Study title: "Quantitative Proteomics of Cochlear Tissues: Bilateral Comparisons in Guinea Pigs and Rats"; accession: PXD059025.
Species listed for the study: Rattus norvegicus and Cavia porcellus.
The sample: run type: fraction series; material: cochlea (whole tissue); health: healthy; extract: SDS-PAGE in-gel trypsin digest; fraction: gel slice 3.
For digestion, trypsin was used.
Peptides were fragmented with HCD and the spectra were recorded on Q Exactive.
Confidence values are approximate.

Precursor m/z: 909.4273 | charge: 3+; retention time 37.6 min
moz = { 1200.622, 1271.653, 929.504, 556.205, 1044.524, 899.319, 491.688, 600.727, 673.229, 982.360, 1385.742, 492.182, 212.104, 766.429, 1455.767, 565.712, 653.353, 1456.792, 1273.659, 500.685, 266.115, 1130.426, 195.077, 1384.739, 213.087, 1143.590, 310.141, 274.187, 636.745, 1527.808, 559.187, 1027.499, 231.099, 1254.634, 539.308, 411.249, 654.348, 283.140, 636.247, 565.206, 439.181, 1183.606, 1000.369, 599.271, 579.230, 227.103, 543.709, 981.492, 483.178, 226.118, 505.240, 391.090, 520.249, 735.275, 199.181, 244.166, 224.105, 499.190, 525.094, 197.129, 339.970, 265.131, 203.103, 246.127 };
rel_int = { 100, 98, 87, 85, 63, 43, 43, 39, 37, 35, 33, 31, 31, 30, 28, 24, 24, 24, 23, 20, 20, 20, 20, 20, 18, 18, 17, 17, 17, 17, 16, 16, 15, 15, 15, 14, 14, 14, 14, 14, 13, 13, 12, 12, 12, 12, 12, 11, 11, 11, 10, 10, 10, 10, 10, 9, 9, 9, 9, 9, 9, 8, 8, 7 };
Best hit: NPAC[Carbamidomethyl]DDPETEAAALAGVDYLNQHVR (0.98)
PTMs: carbamidomethylation on C4 | From protein: Alpha-2-HS-glycoprotein (AHSG, O70159) | Taxon: Cavia porcellus | Neutral mass: 2725.260 Da
Annotated peaks:
y10: 1200.622
y11: 1271.653
y7: 929.504
y8: 1044.524
b8: 899.319
b6: 673.229
b9-H2O: 982.360
y12 isotope: 1385.742
b2: 212.104
y6: 766.429
y13: 1455.767
y5: 653.353
b3-NH3: 266.115
b2-NH3: 195.077
y12: 1384.739
int DP: 213.087
y9: 1143.590
y2: 274.187
int PAC[Carbamidomethyl]DD: 559.187
y19^2+: 1027.499
int ET: 231.099
y11-NH3: 1254.634
y4: 539.308
y3: 411.249
b3: 283.140
y10-NH3: 1183.606
b9: 1000.369
int PETEAA: 599.271
int PE: 227.103
int C[Carbamidomethyl]DD: 391.090
b3-H2O: 265.131
int ET-CO: 203.103